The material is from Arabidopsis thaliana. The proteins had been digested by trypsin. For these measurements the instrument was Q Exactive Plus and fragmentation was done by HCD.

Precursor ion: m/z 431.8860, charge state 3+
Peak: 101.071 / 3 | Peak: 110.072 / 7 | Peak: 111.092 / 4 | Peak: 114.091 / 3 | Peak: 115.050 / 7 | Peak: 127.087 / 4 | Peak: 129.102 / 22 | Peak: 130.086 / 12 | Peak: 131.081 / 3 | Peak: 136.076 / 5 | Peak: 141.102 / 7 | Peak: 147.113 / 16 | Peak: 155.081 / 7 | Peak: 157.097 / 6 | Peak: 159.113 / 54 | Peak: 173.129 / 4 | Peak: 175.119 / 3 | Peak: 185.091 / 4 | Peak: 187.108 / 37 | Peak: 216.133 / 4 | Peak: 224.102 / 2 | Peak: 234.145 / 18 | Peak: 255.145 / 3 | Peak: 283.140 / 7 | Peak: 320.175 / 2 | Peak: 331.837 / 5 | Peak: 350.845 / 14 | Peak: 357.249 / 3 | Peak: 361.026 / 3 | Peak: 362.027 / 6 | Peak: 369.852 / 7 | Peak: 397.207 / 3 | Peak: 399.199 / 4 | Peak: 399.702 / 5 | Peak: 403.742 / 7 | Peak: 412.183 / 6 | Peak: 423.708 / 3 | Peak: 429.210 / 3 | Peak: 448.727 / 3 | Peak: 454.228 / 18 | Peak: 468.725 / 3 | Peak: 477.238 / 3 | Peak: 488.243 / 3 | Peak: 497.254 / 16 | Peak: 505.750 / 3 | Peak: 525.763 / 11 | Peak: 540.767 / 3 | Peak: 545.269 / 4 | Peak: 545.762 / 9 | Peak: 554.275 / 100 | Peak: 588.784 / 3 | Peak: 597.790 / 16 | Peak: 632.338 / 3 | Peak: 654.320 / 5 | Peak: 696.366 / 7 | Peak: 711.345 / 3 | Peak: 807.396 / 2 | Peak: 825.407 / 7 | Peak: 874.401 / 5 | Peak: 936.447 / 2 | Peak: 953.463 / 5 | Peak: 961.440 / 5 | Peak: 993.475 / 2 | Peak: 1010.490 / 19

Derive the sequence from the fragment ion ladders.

The neutral mass of the precursor (m/z 431.8860, 3+) is 1292.636 Da.

y series, C-terminal residue first, counted from water plus a proton (19.018):
y1 147.113: +128.095 = K
y2 234.145: +87.032 = S
y3 397.207: +163.062 = Y
y4 454.228: +57.021 = G
y(n) 696.366: +242.138 = a gap, perhaps E + L/I, or K + N
y(n) 825.407: +129.041 = E
y(n) 953.463: +128.056 = Q
y(n) 1010.490: +57.027 = G
From the last y ion to the whole peptide (MH+): 283.15 = an unassigned stretch

The steps fix [283.15]GQE[242.138]GYSK, where a mass stands for residues that they leave open.

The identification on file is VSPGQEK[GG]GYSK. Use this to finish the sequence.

283.15: VSP, 283.153 by calculation
242.138: K[GG], 242.138 by calculation
Its calculated mass is 1292.636 Da, and the precursor gives 1292.636.

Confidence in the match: firm
Labelled peaks: {"101.071": "immonium Q", "127.087": "internal PG-CO", "129.102": "y1-H2O", "130.086": "y1-NH3", "136.076": "immonium Y", "147.113": "y1", "155.081": "internal PG", "157.097": "internal SP-CO", "159.113": "a2", "185.091": "internal SP", "187.108": "b2", "216.133": "y2-H2O", "234.145": "y2", "283.140": "internal PGQ", "369.852": "y9(3+)", "397.207": "y3", "412.183": "internal PGQE", "429.210": "internal EK[GG]G", "454.228": "y4", "468.725": "y7-NH3(2+)", "477.238": "y7(2+)", "505.750": "y8(2+)", "545.269": "y9-H2O(2+)", "545.762": "y9-NH3(2+)", "554.275": "y9(2+)", "588.784": "y10-H2O(2+)", "597.790": "y10(2+)", "654.320": "internal PGQEK[GG]", "696.366": "y5", "711.345": "internal PGQEK[GG]G", "807.396": "y6-H2O", "825.407": "y6", "936.447": "y7-NH3", "953.463": "y7", "1010.490": "y8"}